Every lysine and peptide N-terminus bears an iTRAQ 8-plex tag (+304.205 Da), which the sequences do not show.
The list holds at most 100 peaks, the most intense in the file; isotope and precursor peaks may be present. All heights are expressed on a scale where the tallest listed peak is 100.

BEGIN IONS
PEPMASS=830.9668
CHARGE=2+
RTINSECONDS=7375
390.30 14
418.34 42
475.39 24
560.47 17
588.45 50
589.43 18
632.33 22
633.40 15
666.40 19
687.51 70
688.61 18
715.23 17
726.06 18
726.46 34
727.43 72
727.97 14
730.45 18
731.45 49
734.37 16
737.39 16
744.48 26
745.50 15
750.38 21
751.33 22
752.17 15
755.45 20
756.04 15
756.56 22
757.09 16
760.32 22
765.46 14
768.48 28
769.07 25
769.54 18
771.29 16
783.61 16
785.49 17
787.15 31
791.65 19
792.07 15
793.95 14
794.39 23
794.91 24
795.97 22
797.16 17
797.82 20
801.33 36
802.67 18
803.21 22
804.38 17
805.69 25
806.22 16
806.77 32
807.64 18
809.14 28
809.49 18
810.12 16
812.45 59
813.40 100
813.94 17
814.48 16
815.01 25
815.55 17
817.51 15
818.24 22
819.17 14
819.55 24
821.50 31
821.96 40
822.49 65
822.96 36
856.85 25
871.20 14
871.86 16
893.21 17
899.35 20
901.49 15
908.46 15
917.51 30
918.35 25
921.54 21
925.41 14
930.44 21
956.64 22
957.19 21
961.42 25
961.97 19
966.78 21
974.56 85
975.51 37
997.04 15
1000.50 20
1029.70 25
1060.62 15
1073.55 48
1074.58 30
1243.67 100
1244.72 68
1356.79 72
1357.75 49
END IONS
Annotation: y11 = 1243.67 | y8 = 974.56 | b4 = 687.51 | y11+i = 1244.72 | b3 = 588.45 | y6 = 731.45 | y9 = 1073.55 | b1 = 418.34 | p-H2O^2 = 821.96 | y8+i = 975.51 | b5-H2O = 726.46 | y9+i = 1074.58 | y7 = 917.51 | b5 = 744.48 | b7 = 1029.70 | b2 = 475.39 | y5 = 632.33 | b4+i = 688.61 | b3+i = 589.43 | a3 = 560.47 | b5+i = 745.50 | y3 or a1 = 390.30
Candidates: {"LGLVGWVQNTNR": "99%"}
Modified residues: only the fixed ones
Precursor mass error: -10.4 ppm
Bond coverage: 7 of 11
Source protein: acylphosphatase (Acyp1, A0A0G2K899)
Location: 149-160
Species: Rattus norvegicus
Stretches of unproven order: Q8-R12

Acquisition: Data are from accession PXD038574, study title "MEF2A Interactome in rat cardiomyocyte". The analysed material came from Rattus norvegicus. Experimental condition: strain: Sprague Dawley; material: primary neonatal cardiomyocytes; treatment: anti-Flag immunoprecipitation; medium: DMEM/F12 with 10% fetal bovine serum; mixed conditions: 3 Flag-MEF2A transfected and 3 non-transfected control IPs. The protein sample was treated with trypsin for digestion. These are CID spectra acquired on Orbitrap Fusion. MS2 resolution: low (0.5 m/z tolerance).